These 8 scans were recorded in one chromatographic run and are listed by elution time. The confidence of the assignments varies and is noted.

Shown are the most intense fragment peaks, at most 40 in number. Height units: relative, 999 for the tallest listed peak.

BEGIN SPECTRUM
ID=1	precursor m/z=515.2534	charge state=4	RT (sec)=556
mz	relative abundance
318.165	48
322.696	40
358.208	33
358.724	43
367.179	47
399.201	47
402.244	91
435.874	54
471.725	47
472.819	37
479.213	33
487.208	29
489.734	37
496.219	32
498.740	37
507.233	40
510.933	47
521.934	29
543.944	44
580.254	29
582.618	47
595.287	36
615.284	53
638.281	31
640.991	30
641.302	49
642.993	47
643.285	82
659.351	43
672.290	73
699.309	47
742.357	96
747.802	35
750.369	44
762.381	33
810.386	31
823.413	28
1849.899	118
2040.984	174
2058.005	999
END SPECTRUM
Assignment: HATGEFVKDENDANKLNR 99%
Chemical formula: C86H136N28O31
Calculated mass: 2056.9926 Da
Matched intensity: 57%
Peaks accounted for: 2058.005: precursor, 1849.899: y16, 742.357: b7, 402.244: y3, 643.285: b6, 672.290: b12^2, 699.309: b13-NH3^2, 367.179: b4, 322.696: y5^2, 358.208: y6^2, 496.219: b5, 640.991: y17^3

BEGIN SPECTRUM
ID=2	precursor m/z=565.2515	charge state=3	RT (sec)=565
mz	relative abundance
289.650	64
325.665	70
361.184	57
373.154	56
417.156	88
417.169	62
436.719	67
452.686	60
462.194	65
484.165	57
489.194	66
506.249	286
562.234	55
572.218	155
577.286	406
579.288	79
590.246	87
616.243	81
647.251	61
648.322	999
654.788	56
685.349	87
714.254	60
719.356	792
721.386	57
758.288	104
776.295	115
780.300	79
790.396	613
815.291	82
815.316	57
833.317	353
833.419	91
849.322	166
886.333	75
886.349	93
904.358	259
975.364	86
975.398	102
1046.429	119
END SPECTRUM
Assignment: ETTEEGEGAAAAAEETK 99%
Chemical formula: C67H108N18O33
Calculated mass: 1692.7326 Da
Matched intensity: 71%
Peaks accounted for: 648.322: y6, 719.356: y7, 790.396: y8, 577.286: y5, 833.317: b8, 506.249: y4, 904.358: b9, 572.218: b5-H2O, 1046.429: b11, 776.295: b7, 758.288: b7-H2O, 975.398: b10, 886.349: b9-H2O, 647.251: b6, 815.316: b8-H2O

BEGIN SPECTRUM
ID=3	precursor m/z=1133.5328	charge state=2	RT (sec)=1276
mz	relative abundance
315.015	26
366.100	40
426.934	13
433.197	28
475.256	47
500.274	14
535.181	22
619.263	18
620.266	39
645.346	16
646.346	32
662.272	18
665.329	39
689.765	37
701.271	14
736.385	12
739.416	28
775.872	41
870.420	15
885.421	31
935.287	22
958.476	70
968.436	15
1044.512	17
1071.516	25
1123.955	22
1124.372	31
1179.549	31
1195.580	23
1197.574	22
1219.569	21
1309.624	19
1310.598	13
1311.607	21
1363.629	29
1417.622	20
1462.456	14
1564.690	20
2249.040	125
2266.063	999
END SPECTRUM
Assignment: KELEQQEYFNPQIADEER 90%
Chemical formula: C98H148N26O36
Calculated mass: 2265.0550 Da
Matched intensity: 57%
Peaks accounted for: 2266.063: precursor, 885.421: b7, 1363.629: y11-H2O, 433.197: y3, 1071.516: y9, 1195.580: b9, 1309.624: b10, 619.263: y5, 500.274: b4

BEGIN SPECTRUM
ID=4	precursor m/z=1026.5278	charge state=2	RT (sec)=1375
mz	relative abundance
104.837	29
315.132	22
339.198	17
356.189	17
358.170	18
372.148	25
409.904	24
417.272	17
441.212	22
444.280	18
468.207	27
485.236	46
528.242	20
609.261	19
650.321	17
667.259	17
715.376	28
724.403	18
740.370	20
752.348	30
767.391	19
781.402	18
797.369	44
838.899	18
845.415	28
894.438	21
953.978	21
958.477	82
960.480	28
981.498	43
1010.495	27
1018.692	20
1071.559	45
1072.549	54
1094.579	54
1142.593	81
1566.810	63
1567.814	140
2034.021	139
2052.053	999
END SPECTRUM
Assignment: IGANEPSQLAINENANGLAR 90%
Chemical formula: C85H142N28O31
Calculated mass: 2051.0396 Da
Matched intensity: 69%
Peaks accounted for: 2052.053: precursor, 1567.814: y15, 958.477: y9, 1142.593: y11, 1094.579: b11, 485.236: b5, 1071.559: y10, 797.369: b8, 981.498: b10, 715.376: y7, 468.207: b5-NH3, 372.148: GANE internal, 315.132: ANE internal, 356.189: b4

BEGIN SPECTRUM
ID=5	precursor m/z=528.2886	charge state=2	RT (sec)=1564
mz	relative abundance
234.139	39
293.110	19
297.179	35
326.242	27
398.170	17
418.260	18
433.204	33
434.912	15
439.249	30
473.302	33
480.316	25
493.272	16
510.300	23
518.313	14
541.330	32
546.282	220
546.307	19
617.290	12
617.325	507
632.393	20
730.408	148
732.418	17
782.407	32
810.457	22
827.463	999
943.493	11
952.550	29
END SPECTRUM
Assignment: LDPLALEER 99%
Chemical formula: C46H78N12O16
Calculated mass: 1054.5659 Da
Matched intensity: 79%
Peaks accounted for: 827.463: y7, 617.325: y5, 546.282: y4, 730.408: y6, 433.204: y3

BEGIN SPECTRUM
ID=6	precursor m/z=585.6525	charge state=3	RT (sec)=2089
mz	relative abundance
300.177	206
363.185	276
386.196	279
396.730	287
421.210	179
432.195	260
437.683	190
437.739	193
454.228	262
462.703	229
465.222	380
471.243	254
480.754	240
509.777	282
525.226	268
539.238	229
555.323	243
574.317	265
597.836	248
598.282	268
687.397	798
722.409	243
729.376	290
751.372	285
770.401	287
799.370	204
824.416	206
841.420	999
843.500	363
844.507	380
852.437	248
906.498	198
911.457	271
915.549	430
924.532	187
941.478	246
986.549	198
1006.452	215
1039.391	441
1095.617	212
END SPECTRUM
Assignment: ISVMGGPQAAGVLAQVEK 90%
Chemical formula: C76H131N21O24S
Calculated mass: 1753.9397 Da
Matched intensity: 28%
Peaks accounted for: 841.420: b9, 687.397: y6, 844.507: y8 iso1, 843.500: y8, 770.401: b8, 574.317: y5, 1095.617: y11-H2O

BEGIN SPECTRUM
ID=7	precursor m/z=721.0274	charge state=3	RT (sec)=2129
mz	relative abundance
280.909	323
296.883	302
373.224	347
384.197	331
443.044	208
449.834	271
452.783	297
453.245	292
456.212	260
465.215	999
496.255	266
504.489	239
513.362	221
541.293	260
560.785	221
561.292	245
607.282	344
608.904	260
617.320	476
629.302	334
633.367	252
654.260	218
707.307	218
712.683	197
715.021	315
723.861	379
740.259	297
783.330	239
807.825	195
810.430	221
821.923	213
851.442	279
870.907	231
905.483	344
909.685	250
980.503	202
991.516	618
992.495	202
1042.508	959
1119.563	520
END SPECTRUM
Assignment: SLNEGEEVALQSPEAIEAFK 60%
Peaks accounted for: 1042.508: b10, 991.516: y9, 1119.563: y10, 715.021: precursor-H2O^3, 496.255: y9^2, 821.923: y15-H2O^2

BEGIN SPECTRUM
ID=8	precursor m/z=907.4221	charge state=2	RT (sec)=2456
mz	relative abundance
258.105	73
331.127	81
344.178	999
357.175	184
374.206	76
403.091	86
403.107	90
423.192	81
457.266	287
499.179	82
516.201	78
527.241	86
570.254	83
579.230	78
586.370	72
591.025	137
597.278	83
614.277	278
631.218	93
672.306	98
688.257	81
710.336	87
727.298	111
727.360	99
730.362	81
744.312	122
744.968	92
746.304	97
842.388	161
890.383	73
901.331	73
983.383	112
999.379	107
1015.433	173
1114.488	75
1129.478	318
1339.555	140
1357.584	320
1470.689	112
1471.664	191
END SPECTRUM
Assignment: DLQQEIDDGDVEIPLD 90%
Chemical formula: C76H120N18O33
Calculated mass: 1812.8265 Da
Matched intensity: 52%
Peaks accounted for: 344.178: y3, 1357.584: b12, 1129.478: b10, 457.266: y4, 614.277: b5, 357.175: b3, 842.388: b7, 1339.555: b12-H2O, 727.360: b6, 403.107: DDGD internal, 710.336: b6-NH3

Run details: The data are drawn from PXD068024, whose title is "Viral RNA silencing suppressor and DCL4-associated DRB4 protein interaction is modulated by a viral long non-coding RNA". Species: Nicotiana benthamiana. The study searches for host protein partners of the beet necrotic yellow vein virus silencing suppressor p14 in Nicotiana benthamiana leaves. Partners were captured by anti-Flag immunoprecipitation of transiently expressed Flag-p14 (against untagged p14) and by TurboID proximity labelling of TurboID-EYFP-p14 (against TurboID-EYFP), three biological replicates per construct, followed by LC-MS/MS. Sample conditions: material: leaf; treatment: TurboID-EYFP-p14 (bait); extract: streptavidin enrichment of biotinylated proteins; dose: 200 µM biotin; time: 40 h post-infiltration plus 6 h biotin; method: timsTOF Pro 2, DDA. Digestion enzyme: trypsin.